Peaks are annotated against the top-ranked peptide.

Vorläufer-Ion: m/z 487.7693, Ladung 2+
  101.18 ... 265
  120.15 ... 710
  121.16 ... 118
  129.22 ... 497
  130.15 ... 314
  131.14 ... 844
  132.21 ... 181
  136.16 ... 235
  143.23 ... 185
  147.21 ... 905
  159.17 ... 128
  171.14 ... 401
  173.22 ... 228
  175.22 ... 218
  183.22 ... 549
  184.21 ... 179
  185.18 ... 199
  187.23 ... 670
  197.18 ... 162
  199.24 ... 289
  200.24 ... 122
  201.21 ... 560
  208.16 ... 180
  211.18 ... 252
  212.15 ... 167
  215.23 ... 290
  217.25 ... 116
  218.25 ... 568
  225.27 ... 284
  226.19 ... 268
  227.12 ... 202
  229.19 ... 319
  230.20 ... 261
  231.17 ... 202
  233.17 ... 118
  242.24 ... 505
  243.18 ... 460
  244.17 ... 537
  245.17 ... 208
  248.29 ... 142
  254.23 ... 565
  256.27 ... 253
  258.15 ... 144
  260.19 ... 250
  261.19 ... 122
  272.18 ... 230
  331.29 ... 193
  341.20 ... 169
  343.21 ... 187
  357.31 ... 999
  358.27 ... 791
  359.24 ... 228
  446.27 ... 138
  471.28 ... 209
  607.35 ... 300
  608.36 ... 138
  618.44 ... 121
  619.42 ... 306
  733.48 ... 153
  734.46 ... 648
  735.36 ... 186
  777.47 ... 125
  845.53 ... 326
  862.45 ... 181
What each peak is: 147.21 is y1; 260.19 is y2; 733.48 is y7; 242.24 is b2; 471.28 is b5; 129.22 is y1-H2O; 225.27 is b2-NH3; 357.31 is y3 or b3; 618.44 is y6 or b6; 120.15 is F immonium
Best match: LQDGGFPIK, probability 0.98
Modified residues: none
Molecular formula: C45H71N11O13
Calculated mass: 973.5233 Da
Matched intensity: 23%
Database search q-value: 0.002
Precursor neutral mass: 973.524 Da

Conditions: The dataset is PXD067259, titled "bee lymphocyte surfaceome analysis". The material is from Apis mellifera. The study maps the cell surface proteome (surfaceome) of honey bee hemocytes to catalogue proteins that mediate immune cell interactions. Hemocytes were shaved with trypsin to release surface peptides, which were analysed by shotgun proteomics alongside transcriptomics. The peptides come from proteins digested with trypsin. MS/MS on Orbitrap Exploris 240, fragmentation by HCD. MS2 resolution: low (0.5 m/z tolerance).